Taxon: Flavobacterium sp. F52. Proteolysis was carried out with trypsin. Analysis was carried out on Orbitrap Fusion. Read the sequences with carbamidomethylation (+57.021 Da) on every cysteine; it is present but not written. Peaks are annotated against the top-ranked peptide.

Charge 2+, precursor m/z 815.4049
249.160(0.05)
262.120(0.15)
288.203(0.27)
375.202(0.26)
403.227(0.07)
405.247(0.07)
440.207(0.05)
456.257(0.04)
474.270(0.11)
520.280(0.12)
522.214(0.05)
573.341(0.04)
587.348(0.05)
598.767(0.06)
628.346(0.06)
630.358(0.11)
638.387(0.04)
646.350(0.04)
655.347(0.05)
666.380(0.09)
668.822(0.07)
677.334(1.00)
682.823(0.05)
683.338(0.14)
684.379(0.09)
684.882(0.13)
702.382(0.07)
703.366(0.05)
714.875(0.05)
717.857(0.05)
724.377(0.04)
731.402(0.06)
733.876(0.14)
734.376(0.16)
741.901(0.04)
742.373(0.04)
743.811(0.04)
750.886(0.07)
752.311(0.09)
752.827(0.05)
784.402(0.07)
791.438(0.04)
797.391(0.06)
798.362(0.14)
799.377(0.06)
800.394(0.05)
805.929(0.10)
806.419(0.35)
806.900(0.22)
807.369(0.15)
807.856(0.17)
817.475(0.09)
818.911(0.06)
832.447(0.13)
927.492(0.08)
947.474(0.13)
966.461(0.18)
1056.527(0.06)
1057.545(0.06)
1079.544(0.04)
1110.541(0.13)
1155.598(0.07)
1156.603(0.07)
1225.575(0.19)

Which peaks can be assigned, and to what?
249.160 [a2], 288.203 [y2], 403.227 [y3], 405.247 [b3], 520.280 [b4], 522.214 [internal-KDYD], 630.358 [y5], 655.347 [a5], 668.822 [y11-17(2+)], 677.334 [y11(2+)], 683.338 [b5], 731.402 [y6], 733.876 [y12(2+)], 734.376 [y12(2+) iso1], 798.362 [b6], 806.900 [prec-17(2+)], 832.447 [y7], 947.474 [y8], 1110.541 [y9], 1225.575 [y10]

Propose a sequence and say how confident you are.
YLKDYDTTNLDIR [very high]

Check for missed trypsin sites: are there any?
1 left uncut: after K3.

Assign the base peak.
At m/z 677.334 the ion is y11(2+), which denotes the last 11 residues (KDYDTTNLDIR), charge 2+.

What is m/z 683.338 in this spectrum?
For m/z 683.338, the assignment is b5: the first 5 residues (YLKDY), charge 1+.

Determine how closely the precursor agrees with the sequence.
The mass error is -5.7 ppm, as the calculated m/z is 815.4096.